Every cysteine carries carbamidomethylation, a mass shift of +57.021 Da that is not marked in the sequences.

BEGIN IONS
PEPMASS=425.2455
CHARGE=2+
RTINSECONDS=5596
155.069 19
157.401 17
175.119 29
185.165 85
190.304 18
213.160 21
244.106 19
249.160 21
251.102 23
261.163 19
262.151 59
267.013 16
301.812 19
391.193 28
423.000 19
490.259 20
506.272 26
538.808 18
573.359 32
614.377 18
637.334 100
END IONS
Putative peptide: VLFIDSR, 0.50 / VLFLDSR, 0.50
Leucine and isoleucine cannot be told apart here.
Measured neutral mass: 848.476 Da
Peaks accounted for, assuming the first: y1 = 175.119; a2 = 185.165; b2 = 213.160; y2 = 262.151; y4 = 490.259; y5 = 637.334

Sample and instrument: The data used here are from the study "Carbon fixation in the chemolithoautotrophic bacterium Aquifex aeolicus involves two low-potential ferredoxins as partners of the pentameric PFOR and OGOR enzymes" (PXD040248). The sample is from Aquifex aeolicus. Cells lysed, total soluble and membrane proteins solubilised in 5% SDS, trypsin digested on S-Trap micro columns; nano-LC C18 (EASY-spray) on Q Exactive Plus, top-10 data-dependent acquisition, Proteome Discoverer/Sequest search. Recorded for this sample: strain: VF5; material: cells; medium: SME mineral medium with H2/CO2 and thiosulfate; time: late exponential phase; extract: soluble fraction. Protein digestion was performed with trypsin. Fragmentation was done with HCD.